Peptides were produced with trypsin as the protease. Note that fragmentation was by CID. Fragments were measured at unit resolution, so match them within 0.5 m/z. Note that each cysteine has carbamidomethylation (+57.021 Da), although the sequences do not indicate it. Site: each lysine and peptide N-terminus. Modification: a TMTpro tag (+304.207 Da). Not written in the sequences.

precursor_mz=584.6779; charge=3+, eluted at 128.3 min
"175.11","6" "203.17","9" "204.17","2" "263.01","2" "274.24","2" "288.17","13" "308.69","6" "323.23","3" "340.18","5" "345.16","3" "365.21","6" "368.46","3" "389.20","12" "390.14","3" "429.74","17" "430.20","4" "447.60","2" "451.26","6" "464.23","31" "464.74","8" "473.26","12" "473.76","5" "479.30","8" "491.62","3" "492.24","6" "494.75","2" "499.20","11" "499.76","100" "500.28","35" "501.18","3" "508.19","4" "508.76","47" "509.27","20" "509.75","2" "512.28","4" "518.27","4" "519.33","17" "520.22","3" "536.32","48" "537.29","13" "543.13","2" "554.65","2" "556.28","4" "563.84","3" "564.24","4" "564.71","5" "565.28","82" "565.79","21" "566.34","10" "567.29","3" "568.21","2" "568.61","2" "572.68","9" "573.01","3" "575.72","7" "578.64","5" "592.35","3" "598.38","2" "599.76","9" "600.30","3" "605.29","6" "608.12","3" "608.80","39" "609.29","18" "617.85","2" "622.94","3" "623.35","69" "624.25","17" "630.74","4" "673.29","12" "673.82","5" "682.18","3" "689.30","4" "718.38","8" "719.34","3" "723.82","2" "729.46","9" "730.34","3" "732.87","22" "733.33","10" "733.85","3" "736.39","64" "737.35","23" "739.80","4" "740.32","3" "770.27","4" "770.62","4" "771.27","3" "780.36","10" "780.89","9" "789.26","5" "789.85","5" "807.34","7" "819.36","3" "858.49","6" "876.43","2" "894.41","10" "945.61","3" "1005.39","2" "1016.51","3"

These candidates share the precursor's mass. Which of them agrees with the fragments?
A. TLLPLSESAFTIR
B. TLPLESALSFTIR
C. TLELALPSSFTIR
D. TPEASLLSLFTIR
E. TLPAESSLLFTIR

Result: B, TLPLESALSFTIR.

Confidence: secure
Peak identities: [(175.11, "y1"), (288.17, "y2"), (389.20, "y3"), (536.32, "y4"), (623.35, "y5"), (736.39, "y6"), (894.41, "y8"), (512.28, "y9++"), (519.33, "b2"), (729.46, "b4"), (858.49, "b5"), (429.74, "b5++"), (945.61, "b6"), (473.26, "b6++"), (1016.51, "b7"), (508.76, "b7++"), (565.28, "b8++"), (608.80, "b9++"), (732.87, "b11++"), (518.27, "y4-H2O"), (605.29, "y5-H2O"), (718.38, "y6-H2O"), (598.38, "b3-H2O"), (464.23, "b6-H2O++"), (499.76, "b7-H2O++"), (599.76, "b9-H2O++"), (780.36, "b12-H2O++"), (390.14, "y3 13C"), (520.22, "b2 13C"), (537.29, "y4 13C"), (624.25, "y5 13C"), (730.34, "b4 13C"), (737.35, "y6 13C")]